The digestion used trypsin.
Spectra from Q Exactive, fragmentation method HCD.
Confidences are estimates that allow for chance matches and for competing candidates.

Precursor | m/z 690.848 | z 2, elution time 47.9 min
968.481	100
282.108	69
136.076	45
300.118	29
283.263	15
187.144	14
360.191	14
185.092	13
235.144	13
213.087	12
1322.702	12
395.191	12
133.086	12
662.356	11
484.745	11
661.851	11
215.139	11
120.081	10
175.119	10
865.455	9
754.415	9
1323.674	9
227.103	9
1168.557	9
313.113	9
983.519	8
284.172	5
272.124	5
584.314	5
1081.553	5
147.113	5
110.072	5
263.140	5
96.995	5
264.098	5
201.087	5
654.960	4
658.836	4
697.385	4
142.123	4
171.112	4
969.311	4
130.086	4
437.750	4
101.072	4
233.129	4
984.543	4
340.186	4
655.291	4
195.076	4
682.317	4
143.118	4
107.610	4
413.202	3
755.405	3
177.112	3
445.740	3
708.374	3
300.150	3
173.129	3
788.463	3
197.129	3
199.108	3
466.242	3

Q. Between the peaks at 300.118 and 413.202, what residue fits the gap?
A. The peaks are 113.084 apart, matching leucine or isoleucine (L/I) with residue mass 113.084.

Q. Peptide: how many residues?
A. It has 11 residues.

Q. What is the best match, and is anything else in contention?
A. {"DPSLPYLEQYR": "very high"}

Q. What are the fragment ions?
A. imm Q (101.072); imm Y (136.076); y1 (175.119); a2 (185.092); b2-H2O (195.076); b2 (213.087); a3 (272.124); b3-H2O (282.108); b3 (300.118); b4-H2O (395.191); b4 (413.202); y3 (466.242); y7^2 (484.745); y5 (708.374); y7 (968.481)